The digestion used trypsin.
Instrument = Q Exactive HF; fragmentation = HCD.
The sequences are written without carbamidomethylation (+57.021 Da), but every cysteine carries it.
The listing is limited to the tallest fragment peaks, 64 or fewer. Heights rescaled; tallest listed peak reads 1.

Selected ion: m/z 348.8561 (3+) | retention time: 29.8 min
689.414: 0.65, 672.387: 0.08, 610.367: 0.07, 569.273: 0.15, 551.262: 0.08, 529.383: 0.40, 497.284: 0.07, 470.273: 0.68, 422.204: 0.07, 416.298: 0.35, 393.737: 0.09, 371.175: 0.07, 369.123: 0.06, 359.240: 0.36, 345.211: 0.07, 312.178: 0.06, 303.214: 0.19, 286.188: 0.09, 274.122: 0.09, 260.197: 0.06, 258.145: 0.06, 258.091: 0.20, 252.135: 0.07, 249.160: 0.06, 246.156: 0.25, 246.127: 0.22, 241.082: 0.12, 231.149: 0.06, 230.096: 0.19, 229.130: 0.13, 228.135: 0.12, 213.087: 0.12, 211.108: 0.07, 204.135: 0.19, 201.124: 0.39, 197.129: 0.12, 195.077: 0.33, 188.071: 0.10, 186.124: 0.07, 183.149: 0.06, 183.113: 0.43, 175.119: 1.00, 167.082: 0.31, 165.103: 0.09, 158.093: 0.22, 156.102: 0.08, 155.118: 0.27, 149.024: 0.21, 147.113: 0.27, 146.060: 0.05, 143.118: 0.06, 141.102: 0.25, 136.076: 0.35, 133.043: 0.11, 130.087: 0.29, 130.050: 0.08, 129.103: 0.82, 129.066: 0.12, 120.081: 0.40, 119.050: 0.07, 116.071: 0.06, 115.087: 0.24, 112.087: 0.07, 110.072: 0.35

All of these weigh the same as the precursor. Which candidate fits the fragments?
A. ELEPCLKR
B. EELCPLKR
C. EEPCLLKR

Choose C, EEPCLLKR.

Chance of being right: 99%
Identified fragments: 112.09: Imm-R-NH3 | 133.04: Imm-C(cam) | 158.09: y_1-NH3 | 175.12: y_1 | 241.08: b_2-H2O | 286.19: y_2-NH3 | 303.21: y_2 | 345.21: y_5++ | 371.18: internal-PCL | 393.74: y_6++ | 416.30: y_3 | 529.38: y_4 | 672.39: y_5-NH3 | 689.41: y_5